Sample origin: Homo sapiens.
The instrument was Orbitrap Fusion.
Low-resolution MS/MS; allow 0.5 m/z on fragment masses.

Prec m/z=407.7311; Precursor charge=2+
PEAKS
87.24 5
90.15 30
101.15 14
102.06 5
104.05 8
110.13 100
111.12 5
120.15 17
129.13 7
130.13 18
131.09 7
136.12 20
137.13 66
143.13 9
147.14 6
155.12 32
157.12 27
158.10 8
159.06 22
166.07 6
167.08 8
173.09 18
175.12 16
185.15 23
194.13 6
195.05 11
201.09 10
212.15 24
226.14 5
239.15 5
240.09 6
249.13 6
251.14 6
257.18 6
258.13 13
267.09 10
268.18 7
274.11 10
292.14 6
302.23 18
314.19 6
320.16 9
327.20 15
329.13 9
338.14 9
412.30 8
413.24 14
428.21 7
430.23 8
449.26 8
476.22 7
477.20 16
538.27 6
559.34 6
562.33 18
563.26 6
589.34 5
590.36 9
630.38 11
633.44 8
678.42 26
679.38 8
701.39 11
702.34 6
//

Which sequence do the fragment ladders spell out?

Precursor record: m/z 407.7311 | charge 2+ | neutral mass 813.448 Da.

y ions in order from the C-terminus, measured from water plus a proton (19.018):
y ion 155.12: +136.10 = a stretch of undetermined residues
y ion 302.23: +147.11 = F
y ion 430.23: +128.00 = K/Q
y ion 559.34: +129.11 = E
y ion 630.38: +71.04 = A
y ion 701.39: +71.01 = A
From the end of the y ladder to the whole peptide (MH+): 113.06 = L/I

Together the steps give LAAE(K/Q)F[136.10 Da], with each open stretch written as its mass. L = Leu or Ile.

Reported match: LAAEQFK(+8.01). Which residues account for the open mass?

Gap 136.10 -> K(+8.01) (136.109)
Whole peptide: calculated 813.448 Da, measured 813.448.

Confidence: 99%
Ions assigned:
137.13 y1-H2O
155.12 y1
157.12 a2
185.15 b2
302.23 y2
120.15 immonium F
413.24 y3-NH3
701.39 y6
630.38 y5
412.30 y3-H2O
430.23 y3
167.08 b2-H2O
559.34 y4
702.34 y6 isotope